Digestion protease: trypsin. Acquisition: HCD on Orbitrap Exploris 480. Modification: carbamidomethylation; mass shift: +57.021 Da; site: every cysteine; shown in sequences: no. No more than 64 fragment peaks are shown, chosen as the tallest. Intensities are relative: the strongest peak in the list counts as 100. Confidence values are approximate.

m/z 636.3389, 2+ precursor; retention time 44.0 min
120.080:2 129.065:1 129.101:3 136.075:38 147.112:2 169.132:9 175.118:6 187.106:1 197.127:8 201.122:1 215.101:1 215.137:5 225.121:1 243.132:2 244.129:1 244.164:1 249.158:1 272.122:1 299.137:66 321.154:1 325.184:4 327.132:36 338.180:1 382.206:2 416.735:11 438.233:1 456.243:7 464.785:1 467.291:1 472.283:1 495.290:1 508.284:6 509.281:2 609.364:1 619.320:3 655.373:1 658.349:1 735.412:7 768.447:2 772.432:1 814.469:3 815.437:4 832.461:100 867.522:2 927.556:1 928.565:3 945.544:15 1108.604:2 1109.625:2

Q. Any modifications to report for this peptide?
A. No modifications to list.

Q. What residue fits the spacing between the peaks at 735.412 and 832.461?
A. The gap comes to 97.049. The residue that fits is proline (P), residue mass 97.053.

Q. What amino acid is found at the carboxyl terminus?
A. R (arginine).

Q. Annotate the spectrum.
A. y7 at 832.461, a2 at 299.137, imm. Y at 136.075, b2 at 327.132, y8 at 945.544, y7 2+ at 416.735, internal-PV-CO at 169.132, internal-PV at 197.127, y6 at 735.412, y1 at 175.118, y4 at 508.284, internal-PVQ at 325.184, y7-NH3 at 815.437, y5-NH3 at 619.320, y9 at 1108.604, internal-PVQG at 382.206, internal-PVQGL at 495.290, y2 at 338.180, y2-NH3 at 321.154, internal-PVQGLY at 658.349

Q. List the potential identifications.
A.
- YYIPVQGLYR	99%

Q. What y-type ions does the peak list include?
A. y1, y2, y4, y6, y7, y8 and y9.

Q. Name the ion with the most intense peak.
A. The ion y7 accounts for m/z 832.461: the last 7 residues (PVQGLYR), charge 1+.

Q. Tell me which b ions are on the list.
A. b2.

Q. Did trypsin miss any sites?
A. None present.